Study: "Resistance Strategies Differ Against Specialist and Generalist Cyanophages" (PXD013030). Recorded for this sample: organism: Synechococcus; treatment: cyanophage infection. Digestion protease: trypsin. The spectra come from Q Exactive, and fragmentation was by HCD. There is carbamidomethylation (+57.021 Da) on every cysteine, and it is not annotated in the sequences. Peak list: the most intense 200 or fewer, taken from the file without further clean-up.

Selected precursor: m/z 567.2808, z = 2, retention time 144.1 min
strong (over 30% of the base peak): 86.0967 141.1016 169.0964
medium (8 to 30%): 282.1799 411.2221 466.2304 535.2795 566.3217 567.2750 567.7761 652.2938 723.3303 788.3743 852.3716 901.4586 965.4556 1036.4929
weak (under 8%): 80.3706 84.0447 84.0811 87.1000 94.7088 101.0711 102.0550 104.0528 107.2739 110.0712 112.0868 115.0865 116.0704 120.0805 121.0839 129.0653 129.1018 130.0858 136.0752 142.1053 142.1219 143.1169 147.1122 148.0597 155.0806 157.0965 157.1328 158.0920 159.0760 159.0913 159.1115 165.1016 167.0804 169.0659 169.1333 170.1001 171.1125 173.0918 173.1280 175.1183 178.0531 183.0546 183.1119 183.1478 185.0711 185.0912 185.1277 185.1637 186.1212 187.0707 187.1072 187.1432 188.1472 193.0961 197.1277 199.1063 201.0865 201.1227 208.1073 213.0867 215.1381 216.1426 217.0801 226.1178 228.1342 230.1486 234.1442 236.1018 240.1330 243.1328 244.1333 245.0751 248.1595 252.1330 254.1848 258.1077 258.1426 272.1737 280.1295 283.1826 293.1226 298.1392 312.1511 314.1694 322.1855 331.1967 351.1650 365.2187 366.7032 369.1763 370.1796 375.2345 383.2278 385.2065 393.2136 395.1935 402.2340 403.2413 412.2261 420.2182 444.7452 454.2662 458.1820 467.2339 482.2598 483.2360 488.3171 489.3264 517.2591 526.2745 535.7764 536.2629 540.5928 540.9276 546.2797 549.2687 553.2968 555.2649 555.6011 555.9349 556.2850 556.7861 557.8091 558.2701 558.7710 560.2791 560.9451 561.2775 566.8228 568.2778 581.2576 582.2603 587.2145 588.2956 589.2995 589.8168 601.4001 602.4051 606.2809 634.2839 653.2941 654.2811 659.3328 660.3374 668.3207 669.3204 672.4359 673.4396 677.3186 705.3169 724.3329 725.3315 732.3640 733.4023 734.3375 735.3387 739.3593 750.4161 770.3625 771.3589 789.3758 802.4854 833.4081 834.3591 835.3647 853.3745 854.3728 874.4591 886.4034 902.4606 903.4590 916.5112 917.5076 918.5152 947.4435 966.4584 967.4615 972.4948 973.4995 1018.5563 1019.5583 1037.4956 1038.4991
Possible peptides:
1. PAIEAADAM(ox)TK	0.99
Mods: oxidation on M9 | Elemental formula: C47H80N12O18S | Calculated mass: 1132.5434 Da | Precursor error: +3.2 ppm | Cleavages seen: 10 of 10 | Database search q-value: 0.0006 | Precursor neutral mass: 1132.547 Da | Residues the ladder does not order: none
What each peak is:
147.11	y1
248.16	y2
395.19	y3
466.23	y4
581.26	y5
652.29	y6
723.33	y7
852.37	y8
965.46	y9
483.24	y9^2+
1036.49	y10
169.10	b2
282.18	b3
411.22	b4
482.26	b5
553.30	b6
668.32	b7
739.36	b8
129.10	y1-H2O
130.09	y1-NH3
230.15	y2-H2O
331.20	y3-CH4SO
402.23	y4-CH4SO
517.26	y5-CH4SO
588.30	y6-CH4SO
634.28	y6-H2O
659.33	y7-CH4SO
705.32	y7-H2O
788.37	y8-CH4SO
834.36	y8-H2O
901.46	y9-CH4SO
947.44	y9-H2O
972.49	y10-CH4SO
393.21	b4-H2O
535.28	b6-H2O
141.10	a2
254.18	a3
383.23	a4
454.27	a5
558.27	parent-H2O^2+
567.28	parent^2+
157.13	internal AI-CO
159.08	internal AD-CO
173.09	internal EA-CO
185.13	internal AI
187.07	internal AD
201.09	internal EA
215.14	internal IE-CO
243.13	internal IE
258.11	internal AAD
314.17	internal AIE
385.21	internal AIEA
84.04	imm. E-H2O
84.08	imm. K-NH3
86.10	imm. L/I
102.06	imm. E
104.05	imm. M
87.10	imm. L/I iso1
142.11	a2 iso1
170.10	b2 iso1
216.14	internal IE-CO iso1
244.13	internal IE iso1
283.18	b3 iso1
403.24	y4-CH4SO iso1
412.23	b4 iso1
467.23	y4 iso1
558.77	parent-H2O^2+ iso1
567.78	parent^2+ iso1
568.28	parent^2+ iso2
582.26	y5 iso1
589.30	y6-CH4SO iso1
653.29	y6 iso1
660.34	y7-CH4SO iso1
669.32	b7 iso1
724.33	y7 iso1
725.33	y7 iso2
789.38	y8-CH4SO iso1
835.36	y8-H2O iso1
853.37	y8 iso1
854.37	y8 iso2
902.46	y9-CH4SO iso1
903.46	y9-CH4SO iso2
966.46	y9 iso1
967.46	y9 iso2
973.50	y10-CH4SO iso1
1037.50	y10 iso1
1038.50	y10 iso2